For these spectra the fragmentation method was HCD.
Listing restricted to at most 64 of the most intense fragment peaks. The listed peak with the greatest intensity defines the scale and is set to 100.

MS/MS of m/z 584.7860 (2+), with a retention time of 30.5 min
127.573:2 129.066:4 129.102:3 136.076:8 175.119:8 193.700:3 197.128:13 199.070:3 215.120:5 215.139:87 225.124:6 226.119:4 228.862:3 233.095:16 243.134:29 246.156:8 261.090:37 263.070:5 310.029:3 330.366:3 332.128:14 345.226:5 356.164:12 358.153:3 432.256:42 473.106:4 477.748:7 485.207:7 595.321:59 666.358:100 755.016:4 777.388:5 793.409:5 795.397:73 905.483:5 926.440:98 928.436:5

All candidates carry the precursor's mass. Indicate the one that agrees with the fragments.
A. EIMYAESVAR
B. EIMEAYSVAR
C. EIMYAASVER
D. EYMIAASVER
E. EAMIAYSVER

B: EIMEAYSVAR.

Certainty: 99%
Marked peaks:
imm(Y) 136.076
y1 175.119
a2 215.139
b2-H2O 225.124
int ME-CO 233.095
b2 243.134
y2 246.156
int ME 261.090
int MEA 332.128
y3 345.226
b3-H2O 356.164
y4 432.256
b4-H2O 485.207
y5 595.321
y6 666.358
y7-H2O 777.388
y7 795.397
y8 926.440